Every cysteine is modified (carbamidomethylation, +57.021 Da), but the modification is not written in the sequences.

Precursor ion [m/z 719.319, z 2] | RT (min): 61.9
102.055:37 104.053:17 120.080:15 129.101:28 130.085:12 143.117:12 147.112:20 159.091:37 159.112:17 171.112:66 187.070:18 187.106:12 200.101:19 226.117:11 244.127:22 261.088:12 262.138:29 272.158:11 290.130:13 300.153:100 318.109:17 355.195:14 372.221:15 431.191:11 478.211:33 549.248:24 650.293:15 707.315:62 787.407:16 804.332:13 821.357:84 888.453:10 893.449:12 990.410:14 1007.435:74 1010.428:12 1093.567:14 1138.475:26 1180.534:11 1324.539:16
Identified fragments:
y1	147.112
y2	262.138
y4	478.211
y5	549.248
y6	650.293
y7	707.315
y8	821.357
y9	1007.435
y10	1138.475
y12	1324.539
b2	171.112
b3	300.153
b4	431.191
y1-18	129.101
y1-17	130.085
y2-18	244.127
y8-17	804.332
y9-17	990.410
a2	143.117
a3	272.158
int GE	187.070
int EM	261.088
int GEM	318.109
immonium E	102.055
immonium M	104.053
immonium W	159.091
Interpretation: LGEMWNGTASEDK
Probability: 0.99
Chemical formula: C60H92N16O23S; Explained intensity: 81%; Bond coverage: 11 of 12; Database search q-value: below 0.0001; Protein match: High mobility group-T protein-like (LOC115594324, A0A671YGC2); Organism: Sparus aurata; Measured neutral mass: 1436.623 Da

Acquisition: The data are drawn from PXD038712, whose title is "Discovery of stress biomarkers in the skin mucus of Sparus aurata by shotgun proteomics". Sampled organism(s): Sparus aurata. Sample details: material: skin mucus; treatment: repeated net-handling. The proteins underwent trypsin digestion. The instrument was Q Exactive.